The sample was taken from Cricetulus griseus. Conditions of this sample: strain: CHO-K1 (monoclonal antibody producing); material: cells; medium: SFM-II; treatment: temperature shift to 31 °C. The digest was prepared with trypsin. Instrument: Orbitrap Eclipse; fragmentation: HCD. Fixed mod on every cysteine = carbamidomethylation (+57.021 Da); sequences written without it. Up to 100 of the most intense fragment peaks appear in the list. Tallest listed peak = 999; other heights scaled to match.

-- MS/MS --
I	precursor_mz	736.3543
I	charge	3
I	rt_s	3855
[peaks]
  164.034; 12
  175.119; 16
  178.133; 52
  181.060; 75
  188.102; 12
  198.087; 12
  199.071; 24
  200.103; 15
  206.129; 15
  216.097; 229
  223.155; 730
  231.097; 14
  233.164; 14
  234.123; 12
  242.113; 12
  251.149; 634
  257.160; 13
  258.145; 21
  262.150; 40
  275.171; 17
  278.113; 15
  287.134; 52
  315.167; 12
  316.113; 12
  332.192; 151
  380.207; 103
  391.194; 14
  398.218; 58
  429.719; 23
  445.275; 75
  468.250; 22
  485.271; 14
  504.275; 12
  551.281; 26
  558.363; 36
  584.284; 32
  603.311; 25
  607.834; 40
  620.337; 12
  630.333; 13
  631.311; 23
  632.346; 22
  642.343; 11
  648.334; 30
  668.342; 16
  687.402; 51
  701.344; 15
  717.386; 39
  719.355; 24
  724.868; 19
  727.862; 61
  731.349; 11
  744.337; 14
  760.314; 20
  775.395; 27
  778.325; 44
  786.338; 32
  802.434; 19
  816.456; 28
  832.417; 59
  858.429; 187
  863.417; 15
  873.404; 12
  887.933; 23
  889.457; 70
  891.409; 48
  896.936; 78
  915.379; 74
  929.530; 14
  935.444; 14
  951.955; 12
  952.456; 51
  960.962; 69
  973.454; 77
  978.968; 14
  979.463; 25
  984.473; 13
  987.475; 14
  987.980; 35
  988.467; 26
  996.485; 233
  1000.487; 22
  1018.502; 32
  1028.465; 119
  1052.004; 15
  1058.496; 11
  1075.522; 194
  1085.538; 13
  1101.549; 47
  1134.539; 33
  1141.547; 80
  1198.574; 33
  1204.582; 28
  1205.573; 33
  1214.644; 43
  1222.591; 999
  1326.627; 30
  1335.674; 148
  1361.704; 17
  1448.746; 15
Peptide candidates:
* SQAQENTSFLKDPEQIESR | high
Modified residues: none
Formula: C92H147N27O36
Calculated monoisotopic mass: 2206.0502 Da
Precursor mass error: -4.1 ppm
Matched intensity: 24%
Backbone bonds with an ion: 15 of 18
Precursor neutral mass: 2206.041 Da
Order taken from the database: S1-Q2, P13-Q15
Peak assignments:
- y1, 175.119
- y2, 262.150
- y3, 391.194
- y4, 504.275
- y7, 858.429
- y7++, 429.719
- y8, 973.454
- y9, 1101.549
- y9++, 551.281
- y10, 1214.644
- y11, 1361.704
- y12, 1448.746
- y12++, 724.868
- y13++, 775.395
- y14++, 832.417
- y15++, 896.936
- y16++, 960.962
- y17++, 996.485
- b2, 216.097
- b3, 287.134
- y15-H2O++, 887.933
- y16-H2O++, 951.955
- y16-NH3++, 952.456
- y17-H2O++, 987.475
- y17-NH3++, 987.980
- y18-NH3++, 1052.004
- b2-H2O, 198.087
- b2-NH3, 199.071
- a2, 188.102
Apparently also in the isolation window: HIFGESDELIGQK, charge 2, m/z 736.87; its peaks: b2 251.149, y2 275.171, y3 332.192, b3 398.218, y4 445.275, y5 558.363, b5 584.284, y6 687.402, b7 786.338, y7 802.434, y8 889.457, b8 915.379, y9 1018.502, b9 1028.465, y10 1075.522, b10 1141.547, b11 1198.574, y11 1222.591, b12 1326.627, y12 1335.674